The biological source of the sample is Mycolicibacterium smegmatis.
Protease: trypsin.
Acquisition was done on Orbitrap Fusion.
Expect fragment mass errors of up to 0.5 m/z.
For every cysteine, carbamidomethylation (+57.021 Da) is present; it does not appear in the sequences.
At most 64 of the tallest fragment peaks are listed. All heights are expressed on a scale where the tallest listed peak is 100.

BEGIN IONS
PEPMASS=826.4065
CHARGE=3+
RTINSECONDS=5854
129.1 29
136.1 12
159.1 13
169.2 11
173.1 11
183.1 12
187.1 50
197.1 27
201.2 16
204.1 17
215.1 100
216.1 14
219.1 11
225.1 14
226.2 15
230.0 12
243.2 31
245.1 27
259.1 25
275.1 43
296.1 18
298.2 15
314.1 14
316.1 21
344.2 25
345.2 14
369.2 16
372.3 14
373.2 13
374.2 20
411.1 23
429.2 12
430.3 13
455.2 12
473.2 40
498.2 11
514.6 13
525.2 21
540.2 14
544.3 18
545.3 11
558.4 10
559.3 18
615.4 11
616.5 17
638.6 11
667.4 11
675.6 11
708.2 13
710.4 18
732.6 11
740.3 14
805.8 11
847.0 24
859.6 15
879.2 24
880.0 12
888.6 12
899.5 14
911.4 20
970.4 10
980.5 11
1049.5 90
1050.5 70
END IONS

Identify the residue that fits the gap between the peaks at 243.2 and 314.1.
The distance between the peaks is 70.9, which fits the residue mass of alanine (A), 71.0.

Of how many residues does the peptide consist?
24 amino acid residues.

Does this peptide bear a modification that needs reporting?
Yes: oxidation on M11 and oxidation on M14.

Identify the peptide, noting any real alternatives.
EIADEVGATLM[+15.9949]VDM[+15.9949]AHFAGLVAGK (confidence 99%)

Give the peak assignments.
ion	m/z
a2	215.1
y3	275.1
b2	243.2
y1-H2O	129.1
y16^2	847.0
b4-H2O	411.1
y4	374.2
y18^2	911.4
y6	544.3
b3-H2O	296.1
y2	204.1
b2-H2O	225.1
b5-H2O	540.2
y9	899.5
b3	314.1
b4	429.2
y7	615.4
y10	970.4

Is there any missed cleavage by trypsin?
Missed sites: 0.

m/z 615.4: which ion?
The ion y7 gives the peak at m/z 615.4; it corresponds to the last 7 residues (AGLVAGK), charge 1+.